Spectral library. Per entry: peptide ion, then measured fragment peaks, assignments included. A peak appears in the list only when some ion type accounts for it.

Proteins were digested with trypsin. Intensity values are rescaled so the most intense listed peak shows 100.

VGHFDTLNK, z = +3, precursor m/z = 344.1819
195.088 100 <GH internal>
129.102 89 <a2>
737.384 57 <y6>
931.465 47 <y8>
261.156 46 <y2>
147.113 34 <y1>
110.072 33 <imm H>
167.093 33 <GH-CO internal>
244.129 18 <y2-NH3>
475.289 15 <y4>
590.311 15 <y5>
874.446 13 <y7>
374.241 12 <y3>
294.157 12 <b3>
364.152 10 <FDT internal>
719.367 9 <y6-H2O>
639.284 6 <b6-H2O>
400.161 4 <HFD internal>
Confidence: 99%

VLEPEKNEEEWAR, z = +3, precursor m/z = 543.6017
185.163 100 <a2>
1287.594 98 <y10>
1398.624 64 <y11-H2O>
933.406 60 <y7>
1061.503 58 <y8>
102.055 32 <imm E>
819.363 32 <y6>
175.117 30 <y1>
690.321 29 <y5>
561.277 18 <y4>
1190.550 18 <y9>
432.236 17 <y3>
159.090 16 <imm W>
Confidence: 99%

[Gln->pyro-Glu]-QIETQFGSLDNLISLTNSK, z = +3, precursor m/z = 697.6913
649.351 100 <y6>
762.438 62 <y7>
120.081 37 <imm F>
449.235 23 <y4>
354.166 17 <b3>
730.339 16 <b6>
455.216 16 <b4>
437.205 14 <b4-H2O>
565.256 14 <b5-H2O>
348.191 14 <y3>
583.270 13 <b5>
225.123 12 <b2>
201.123 10 <SL internal>
1104.593 9 <y10>
234.143 8 <y2>
631.337 7 <y6-H2O>
292.130 7 <FGS internal>
Confidence: 99%

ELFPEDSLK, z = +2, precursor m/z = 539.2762
688.351 100 <y6>
120.081 65 <imm F>
215.139 39 <a2>
835.420 23 <y7>
243.136 16 <b2>
591.299 9 <y5>
462.257 9 <y4>
201.123 8 <SL internal>
347.226 8 <y3>
147.113 7 <y1>
Confidence: 99%

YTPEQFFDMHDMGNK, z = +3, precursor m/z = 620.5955
129.101 100 <y1-H2O>
136.075 55 <imm Y>
237.123 52 <a2>
120.081 48 <imm F>
110.071 33 <imm H>
1094.434 28 <y9>
1351.546 27 <y11-H2O>
832.346 26 <y7>
1241.512 25 <y10>
355.161 24 <PEQ internal>
947.370 21 <y8>
1595.665 19 <y13>
701.303 18 <y6>
449.218 16 <y4>
265.119 14 <b2>
764.329 12 <PEQFFD internal>
Confidence: 99%